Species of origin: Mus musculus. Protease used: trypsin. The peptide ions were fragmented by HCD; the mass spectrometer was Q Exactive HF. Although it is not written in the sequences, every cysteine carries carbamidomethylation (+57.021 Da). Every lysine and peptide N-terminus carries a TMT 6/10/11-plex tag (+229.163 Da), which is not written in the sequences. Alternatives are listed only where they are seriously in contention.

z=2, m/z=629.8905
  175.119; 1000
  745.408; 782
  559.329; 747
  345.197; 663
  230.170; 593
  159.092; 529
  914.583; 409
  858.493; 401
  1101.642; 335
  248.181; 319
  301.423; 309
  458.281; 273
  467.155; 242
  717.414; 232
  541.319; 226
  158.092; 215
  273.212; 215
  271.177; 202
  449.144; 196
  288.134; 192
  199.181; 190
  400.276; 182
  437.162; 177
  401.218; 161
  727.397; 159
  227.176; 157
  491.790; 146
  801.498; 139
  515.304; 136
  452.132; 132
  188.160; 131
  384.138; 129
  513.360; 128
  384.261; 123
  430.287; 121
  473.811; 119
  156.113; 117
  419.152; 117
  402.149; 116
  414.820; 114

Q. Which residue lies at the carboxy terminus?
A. That is arginine (R).

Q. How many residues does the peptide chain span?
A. It contains 8 residues.

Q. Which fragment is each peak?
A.
175.119  y1
745.408  b4
559.329  b3
345.197  b1
230.170  cleaved tag
159.092  imm(W)
914.583  y7
858.493  b5
458.281  b2
717.414  a4
541.319  b3-H2O
158.092  y1-NH3
271.177  y2-NH3
288.134  int. TW
199.181  int. IL-CO
401.218  int. ITW
727.397  b4-H2O
227.176  int. IL
801.498  y6
384.261  y3-NH3
430.287  a2

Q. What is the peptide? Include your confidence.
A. DITWILLR - 0.99

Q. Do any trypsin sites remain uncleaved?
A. It has none.